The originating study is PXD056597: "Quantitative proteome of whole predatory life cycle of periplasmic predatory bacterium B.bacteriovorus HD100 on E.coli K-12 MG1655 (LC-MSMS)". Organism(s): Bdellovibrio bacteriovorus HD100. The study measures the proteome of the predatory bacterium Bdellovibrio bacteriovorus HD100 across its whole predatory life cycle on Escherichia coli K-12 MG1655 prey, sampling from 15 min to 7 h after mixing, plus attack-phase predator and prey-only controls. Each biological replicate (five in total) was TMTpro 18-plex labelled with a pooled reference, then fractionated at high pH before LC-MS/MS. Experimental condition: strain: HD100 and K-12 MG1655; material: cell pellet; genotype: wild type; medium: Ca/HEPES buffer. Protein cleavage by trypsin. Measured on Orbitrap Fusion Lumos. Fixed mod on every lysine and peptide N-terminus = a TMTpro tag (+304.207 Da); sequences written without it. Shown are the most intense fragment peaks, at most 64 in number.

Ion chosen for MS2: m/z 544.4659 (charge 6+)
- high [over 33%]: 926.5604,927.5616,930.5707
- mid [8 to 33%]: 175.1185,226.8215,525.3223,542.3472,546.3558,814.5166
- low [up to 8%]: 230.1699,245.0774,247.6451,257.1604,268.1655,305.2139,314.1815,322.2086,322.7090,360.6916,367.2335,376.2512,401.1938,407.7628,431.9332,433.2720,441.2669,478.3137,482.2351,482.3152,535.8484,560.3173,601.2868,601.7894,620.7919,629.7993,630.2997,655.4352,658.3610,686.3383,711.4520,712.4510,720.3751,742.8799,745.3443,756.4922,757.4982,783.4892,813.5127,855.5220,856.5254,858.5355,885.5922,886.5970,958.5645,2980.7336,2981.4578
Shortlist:
1. KFAQTHIDEVIIGHTNEPEYRR	90%
Modifications: only the fixed ones
Elemental formula: C133[13C]14H231N37[15N]4O42
Theoretical neutral mass: 3260.7551 Da
Precursor mass error: -1.0 ppm
Matched intensity: 16%
Bond coverage: 12 of 21
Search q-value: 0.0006
Taxon: Bdellovibrio bacteriovorus
Precursor neutral mass: 3260.752 Da
Residues whose order the peaks leave open: K1-A3, T5-H6, I7-E9, H14-T15, N16-E17, P18-E19, Y20-R21
Ion assignments: 175.1185 = y(1) | 247.6451 = y(3)++ | 305.2139 = tag ion | 360.6916 = y(5)++ | 401.1938 = y(9)+++ | 441.2669 = b(6)+++ | 478.3137 = b(3)++ | 482.2351 = y(7)++ | 542.3472 = b(4)++ | 560.3173 = b(9)+++ | 601.2868 = y(9)++ | 620.7919 = y(10)-H2O++ | 629.7993 = y(10)++ | 630.2997 = y(10)++ iso1 | 686.3383 = y(11)++ | 720.3751 = y(5) | 742.8799 = y(12)++
Likely co-fragmented peptide: AGIPLGVR, charge 2, m/z 543.85; its peaks: 433.2720 = b(2) | 546.3558 = b(3) | 711.4520 = y(7) | 756.4922 = b(5) | 813.5127 = b(6)